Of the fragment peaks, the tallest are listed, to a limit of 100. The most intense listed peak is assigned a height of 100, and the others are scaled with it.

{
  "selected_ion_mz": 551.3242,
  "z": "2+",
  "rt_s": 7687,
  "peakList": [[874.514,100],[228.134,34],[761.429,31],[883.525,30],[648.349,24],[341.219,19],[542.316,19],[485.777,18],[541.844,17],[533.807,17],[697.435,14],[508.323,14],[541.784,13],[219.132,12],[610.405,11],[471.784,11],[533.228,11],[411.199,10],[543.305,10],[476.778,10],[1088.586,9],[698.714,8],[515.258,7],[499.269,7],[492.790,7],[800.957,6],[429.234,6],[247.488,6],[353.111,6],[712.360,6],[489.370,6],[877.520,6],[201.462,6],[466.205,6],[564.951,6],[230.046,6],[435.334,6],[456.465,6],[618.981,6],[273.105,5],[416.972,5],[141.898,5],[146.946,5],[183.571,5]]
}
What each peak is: {"y2": 219.132, "y5": 648.349, "y6": 761.429, "y7": 874.514, "b2": 228.134, "b3": 341.219, "b5": 610.405, "b6": 697.435, "b7": 883.525, "b8^2+": 485.777, "y8-18^2+": 492.790, "b8-18^2+": 476.778, "parent-18^2+": 542.316, "internal IRSW": 543.305}
Plausible peptides:
#1 VQLIRSWSL [99%]
Chemical formula: C51H84N14O13 | Theoretical neutral mass: 1100.6342 Da | Precursor error: -0.3 ppm | Intensity explained: 59% | Cleavages seen: 7 of 8 | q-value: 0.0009 | Protein: Plectin (PLEC, Q15149) | Residues: 1040-1048 | Neutral mass: 1100.634 Da

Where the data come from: Sample: Homo sapiens. Experimental condition: material: peripheral blood mononuclear cells; clinical group: acute myeloid leukemia; extract: HLA-bound peptides (immunoprecipitation). The analysis was done without digesting the sample with a protease. Fragmentation by CID.